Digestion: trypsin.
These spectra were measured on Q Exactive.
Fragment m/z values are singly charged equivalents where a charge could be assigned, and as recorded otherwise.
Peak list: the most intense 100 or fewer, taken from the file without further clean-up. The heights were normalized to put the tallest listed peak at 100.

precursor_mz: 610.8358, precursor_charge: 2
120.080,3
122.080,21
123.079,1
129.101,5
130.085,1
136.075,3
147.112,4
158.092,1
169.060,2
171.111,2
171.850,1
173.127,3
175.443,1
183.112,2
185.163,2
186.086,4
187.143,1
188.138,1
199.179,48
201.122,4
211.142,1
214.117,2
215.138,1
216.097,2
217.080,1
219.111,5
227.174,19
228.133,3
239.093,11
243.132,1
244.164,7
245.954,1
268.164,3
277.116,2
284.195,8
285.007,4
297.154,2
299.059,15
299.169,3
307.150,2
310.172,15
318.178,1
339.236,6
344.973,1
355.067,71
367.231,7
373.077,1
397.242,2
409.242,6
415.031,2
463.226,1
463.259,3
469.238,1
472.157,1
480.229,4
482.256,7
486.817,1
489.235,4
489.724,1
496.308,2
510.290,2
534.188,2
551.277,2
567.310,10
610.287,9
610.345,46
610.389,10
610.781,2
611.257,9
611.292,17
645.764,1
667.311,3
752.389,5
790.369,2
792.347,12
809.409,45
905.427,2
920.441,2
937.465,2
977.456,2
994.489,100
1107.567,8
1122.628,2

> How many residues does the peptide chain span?
12 amino acid residues.

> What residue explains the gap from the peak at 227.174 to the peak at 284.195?
Difference 57.021, in line with glycine (G) (residue mass 57.021).

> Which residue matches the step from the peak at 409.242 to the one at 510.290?
The gap equals 101.048 and corresponds to threonine (T), which has a residue mass of 101.048.

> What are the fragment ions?
y1-18 (129.101) | y1-17 (130.085) | imm Y (136.075) | y1 (147.112) | internal GQ-28 (158.092) | internal LG (171.111) | internal TV-28 (173.127) | internal TV-18 (183.112) | internal GQ (186.086) | a2 (199.179) | internal TV (201.122) | b2 (227.174) | b3 (284.195) | internal LGQ (299.169) | y2 (310.172) | y3 (409.242) | y9^2+ (469.238) | y10-17^2+ (489.235) | y4 (510.290) | y5 (567.310) | y7 (752.389) | y8 (809.409) | y9-17 (920.441) | y9 (937.465) | y10-17 (977.456) | y10 (994.489) | y11 (1107.567)

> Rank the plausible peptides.
ILGQGGQGTVYK
Assignment confidence: high
Next best: IIGQGGQGTVYK (very low)

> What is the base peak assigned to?
m/z 994.489 corresponds to y10, i.e. the last 10 residues (GQGGQGTVYK), charge 1+.

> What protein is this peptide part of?
Wall-associated receptor kinase-like 8 (WAKL8, Q9SA25), residues 395 to 406 (shared; other genes: 32).

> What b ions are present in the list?
b2 and b3.